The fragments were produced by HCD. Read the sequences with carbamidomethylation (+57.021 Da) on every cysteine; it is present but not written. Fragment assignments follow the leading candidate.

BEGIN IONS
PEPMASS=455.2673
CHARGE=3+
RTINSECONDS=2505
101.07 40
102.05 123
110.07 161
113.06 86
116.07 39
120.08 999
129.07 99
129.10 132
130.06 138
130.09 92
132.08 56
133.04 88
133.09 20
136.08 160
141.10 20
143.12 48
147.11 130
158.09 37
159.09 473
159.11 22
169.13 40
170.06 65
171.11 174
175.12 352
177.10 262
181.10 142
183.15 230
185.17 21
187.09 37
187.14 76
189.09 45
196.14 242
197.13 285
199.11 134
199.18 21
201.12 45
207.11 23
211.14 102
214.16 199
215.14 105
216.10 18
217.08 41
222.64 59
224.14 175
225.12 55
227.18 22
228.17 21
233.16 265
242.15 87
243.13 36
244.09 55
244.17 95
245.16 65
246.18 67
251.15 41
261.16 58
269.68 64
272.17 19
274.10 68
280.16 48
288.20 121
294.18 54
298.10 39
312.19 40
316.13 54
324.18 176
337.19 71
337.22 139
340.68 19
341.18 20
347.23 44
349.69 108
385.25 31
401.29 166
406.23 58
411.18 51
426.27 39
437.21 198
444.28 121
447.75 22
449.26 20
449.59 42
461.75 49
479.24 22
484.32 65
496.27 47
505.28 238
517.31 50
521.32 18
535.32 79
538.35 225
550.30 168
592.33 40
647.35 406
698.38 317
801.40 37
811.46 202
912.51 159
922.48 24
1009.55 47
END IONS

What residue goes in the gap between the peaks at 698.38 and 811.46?
The gap equals 113.08 and corresponds to leucine or isoleucine (L/I), which has a residue mass of 113.08.

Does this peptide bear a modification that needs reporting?
No modification to report.

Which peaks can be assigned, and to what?
y1+ +R 175.12, y2+ +L 288.20, y3+ +L 401.29, y4+ +H 538.35, y4++ 269.68, y5+ +C 698.38, y5++ 349.69, y6+ +L 811.46, y6++ 406.23, y7+ +T 912.51, y8+ +P 1009.55, y8++ 505.28, y8+++ 337.19, b2+ +QI 242.15, y1-NH3+ 158.09, y4-NH3+ 521.32, y5-NH3++ 341.18, y7-H2O++ 447.75, y8-H2O++ 496.27, b2-H2O+ 224.14, b2-NH3+ 225.12, b3-H2O+ 337.22, b5-H2O+ 535.32, a1+ 101.07, a2+ 214.16, parent-H2O+++ 449.26, parent-NH3+++ 449.59, int(IPT-H2O) 294.18, int(IPT) 312.19, int(LCH) 411.18, immonium H 110.07, immonium C(cam) 133.04

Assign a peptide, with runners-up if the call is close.
QIIPTLCHLLR (99%)